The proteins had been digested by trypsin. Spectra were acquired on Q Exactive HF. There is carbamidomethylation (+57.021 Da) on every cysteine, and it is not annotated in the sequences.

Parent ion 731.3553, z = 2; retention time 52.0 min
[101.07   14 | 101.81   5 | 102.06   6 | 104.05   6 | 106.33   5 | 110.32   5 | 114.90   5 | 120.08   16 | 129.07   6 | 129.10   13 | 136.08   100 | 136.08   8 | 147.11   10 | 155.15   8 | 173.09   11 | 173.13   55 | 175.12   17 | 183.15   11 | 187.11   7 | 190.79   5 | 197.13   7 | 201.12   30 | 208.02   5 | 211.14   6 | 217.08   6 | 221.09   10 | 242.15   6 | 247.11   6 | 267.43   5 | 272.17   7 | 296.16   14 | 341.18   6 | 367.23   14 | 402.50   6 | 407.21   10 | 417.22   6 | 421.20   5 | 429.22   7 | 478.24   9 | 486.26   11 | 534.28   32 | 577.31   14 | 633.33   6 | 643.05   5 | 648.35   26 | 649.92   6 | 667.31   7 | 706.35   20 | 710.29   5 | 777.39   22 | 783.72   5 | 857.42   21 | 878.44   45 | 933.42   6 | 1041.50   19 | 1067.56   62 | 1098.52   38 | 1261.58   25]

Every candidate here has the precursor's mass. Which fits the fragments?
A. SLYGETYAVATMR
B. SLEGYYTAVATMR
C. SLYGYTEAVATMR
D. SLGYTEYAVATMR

SLYGYTEAVATMR, labeled C. The b and y ion matches total 10 for A, 7 for B, 12 for C and 9 for D.

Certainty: 99%
Ion assignments:
102.06	imm E
104.05	imm M
136.08	imm Y
173.09	AT internal
173.13	a2
175.12	y1
201.12	b2
221.09	YG internal
242.15	AVA internal
407.21	y3
421.20	b4
478.24	y4
577.31	y5
648.35	y6
667.31	b6-H2O
777.39	y7
878.44	y8
1041.50	y9
1098.52	y10
1261.58	y11